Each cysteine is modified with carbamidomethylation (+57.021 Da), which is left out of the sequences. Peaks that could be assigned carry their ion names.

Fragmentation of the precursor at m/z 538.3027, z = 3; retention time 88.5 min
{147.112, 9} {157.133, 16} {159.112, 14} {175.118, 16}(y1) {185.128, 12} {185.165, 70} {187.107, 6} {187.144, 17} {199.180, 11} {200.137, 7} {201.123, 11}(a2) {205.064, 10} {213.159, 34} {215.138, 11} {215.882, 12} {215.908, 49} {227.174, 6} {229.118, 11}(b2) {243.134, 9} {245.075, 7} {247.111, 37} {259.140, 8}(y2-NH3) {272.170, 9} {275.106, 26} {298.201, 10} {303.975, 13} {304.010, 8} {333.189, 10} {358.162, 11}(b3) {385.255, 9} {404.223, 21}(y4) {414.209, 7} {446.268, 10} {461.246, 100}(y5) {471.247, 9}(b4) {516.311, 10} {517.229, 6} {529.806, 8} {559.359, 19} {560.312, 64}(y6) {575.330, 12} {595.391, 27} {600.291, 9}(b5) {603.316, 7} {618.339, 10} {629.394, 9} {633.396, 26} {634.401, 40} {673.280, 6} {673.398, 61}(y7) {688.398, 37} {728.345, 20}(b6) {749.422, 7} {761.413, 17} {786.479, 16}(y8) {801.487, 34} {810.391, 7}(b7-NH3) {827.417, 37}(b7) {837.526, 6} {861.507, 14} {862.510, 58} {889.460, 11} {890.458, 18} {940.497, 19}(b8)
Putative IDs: {"LDEIEQVILVGGATR": 0.99}
PTMs: none; Formula: C70H121N19O24; Calculated monoisotopic mass: 1611.8832 Da; Backbone bonds with an ion: 11 of 14; Species: Bos taurus

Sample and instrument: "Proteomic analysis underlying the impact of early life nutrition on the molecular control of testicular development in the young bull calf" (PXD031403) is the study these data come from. Sample source (organism): Bos taurus. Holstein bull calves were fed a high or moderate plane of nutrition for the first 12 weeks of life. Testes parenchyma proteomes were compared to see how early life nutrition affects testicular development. Proteolysis: trypsin. Mass spectrometer: Q Exactive. Fragmentation method: HCD.